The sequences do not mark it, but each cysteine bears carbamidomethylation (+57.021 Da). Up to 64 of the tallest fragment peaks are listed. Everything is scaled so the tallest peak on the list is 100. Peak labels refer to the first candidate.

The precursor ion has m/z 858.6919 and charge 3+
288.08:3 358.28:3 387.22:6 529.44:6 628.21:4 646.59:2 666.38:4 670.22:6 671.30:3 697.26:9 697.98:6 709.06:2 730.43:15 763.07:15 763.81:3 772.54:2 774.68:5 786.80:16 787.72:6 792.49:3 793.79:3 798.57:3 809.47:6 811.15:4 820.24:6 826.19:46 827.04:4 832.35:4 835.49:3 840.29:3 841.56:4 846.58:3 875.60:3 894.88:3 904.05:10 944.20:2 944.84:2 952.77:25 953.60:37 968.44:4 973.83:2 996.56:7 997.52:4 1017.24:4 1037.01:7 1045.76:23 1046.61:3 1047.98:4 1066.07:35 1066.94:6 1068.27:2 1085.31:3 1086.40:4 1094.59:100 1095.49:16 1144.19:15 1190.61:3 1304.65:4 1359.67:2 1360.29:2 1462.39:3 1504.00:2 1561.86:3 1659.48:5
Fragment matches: 529.44 y(4), 798.57 y(7), 832.35 y(14)^2+, 952.77 y(17)^2+, 1066.07 y(19)^2+, 1094.59 y(20)^2+, 1144.19 y(21)^2+, 763.07 y(21)^3+, 786.80 y(22)^3+, 288.08 b(3), 387.22 b(4), 670.22 b(7), 697.26 b(14)^2+, 973.83 b(19)^2+, 904.05 y(17)-98^2+, 968.44 y(18)-98^2+, 1045.76 y(20)-98^2+, 730.43 y(20)^3+ or y(21)-98^3+, 826.19 precursor-98^3+
Call: SEAVGPEPGSS(ph)GEETS(ph)DAVVPEKR
ID confidence: very weak
Could also be: SEAVGPEPGS(ph)S(ph)GEETSDAVVPEKR (very weak); SEAVGPEPGSS(ph)GEET(ph)SDAVVPEKR (very weak); SEAVGPEPGS(ph)SGEETS(ph)DAVVPEKR (very weak)
Too few site-determining ions to place the modification firmly.
Observed mass: 2573.054 Da

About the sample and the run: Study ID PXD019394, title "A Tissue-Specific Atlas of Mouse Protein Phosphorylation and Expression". This one is from Mus musculus. Recorded for this sample: run type: fraction series; material: testis; extract: phosphopeptides, SCX-IMAC enrichment; fraction: 6. For digestion, trypsin was used. Peptides were fragmented with CID and the spectra were recorded on LTQ Orbitrap. Expect fragment mass errors of up to 0.5 m/z.